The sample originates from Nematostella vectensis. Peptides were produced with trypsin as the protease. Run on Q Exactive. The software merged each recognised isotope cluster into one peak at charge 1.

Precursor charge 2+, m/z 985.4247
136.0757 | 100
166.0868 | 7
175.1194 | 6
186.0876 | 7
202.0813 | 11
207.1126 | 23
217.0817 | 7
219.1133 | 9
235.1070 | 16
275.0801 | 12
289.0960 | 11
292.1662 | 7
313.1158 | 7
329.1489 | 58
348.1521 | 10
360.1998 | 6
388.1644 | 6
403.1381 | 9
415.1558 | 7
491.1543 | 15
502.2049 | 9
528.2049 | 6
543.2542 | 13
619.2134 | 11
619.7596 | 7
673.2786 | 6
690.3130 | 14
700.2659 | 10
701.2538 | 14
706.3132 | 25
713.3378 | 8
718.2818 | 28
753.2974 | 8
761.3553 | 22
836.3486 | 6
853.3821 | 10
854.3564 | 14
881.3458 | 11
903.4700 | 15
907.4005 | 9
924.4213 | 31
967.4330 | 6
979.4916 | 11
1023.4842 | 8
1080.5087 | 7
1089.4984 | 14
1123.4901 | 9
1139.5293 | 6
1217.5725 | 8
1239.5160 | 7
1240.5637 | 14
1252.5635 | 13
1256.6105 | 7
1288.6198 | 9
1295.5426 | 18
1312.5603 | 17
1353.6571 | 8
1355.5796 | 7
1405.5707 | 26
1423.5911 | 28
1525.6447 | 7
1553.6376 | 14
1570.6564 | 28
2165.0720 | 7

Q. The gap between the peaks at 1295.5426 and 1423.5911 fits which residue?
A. The separation is 128.0485, consistent with glutamine (Q) at residue mass 128.0586.

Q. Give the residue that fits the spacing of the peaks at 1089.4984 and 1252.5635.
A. Observed difference: 163.0651. Matching residue: tyrosine (Y). Residue mass: 163.0633.

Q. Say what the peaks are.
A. Imm-Y 136.0757, y1 166.0868, int(GQ) 186.0876, int(AY-CO) 207.1126, b2 217.0817, int(FA) 219.1133, int(AY) 235.1070, int(NC[Carbamidomethyl]) 275.0801, int(C[Carbamidomethyl]Q) 289.0960, int(YK) 292.1662, b3-H2O 313.1158, y2 329.1489, int(C[Carbamidomethyl]QV) 388.1644, int(NC[Carbamidomethyl]Q) 403.1381, int(NDGQ) 415.1558, b4 491.1543, int(NC[Carbamidomethyl]QV) 502.2049, b5 619.2134, b10++ 619.7596, b6-H2O 700.2659, b6-NH3 701.2538, b6 718.2818, b7 881.3458, y9 1089.4984, b9 1123.4901, y10 1252.5635, b11 1295.5426, b12-H2O 1405.5707, b12 1423.5911, b13-NH3 1553.6376, b13 1570.6564

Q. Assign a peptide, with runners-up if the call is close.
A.
* DTNC[Carbamidomethyl]QVYKNDGQFAYF (99%)

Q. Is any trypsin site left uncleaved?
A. Uncut after K8; total 1.

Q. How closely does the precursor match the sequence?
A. A theoretical m/z of 985.4229 puts the error at +1.8 ppm.

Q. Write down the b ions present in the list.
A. b2, b4, b5, b6, b7, b9, b10, b11, b12 and b13.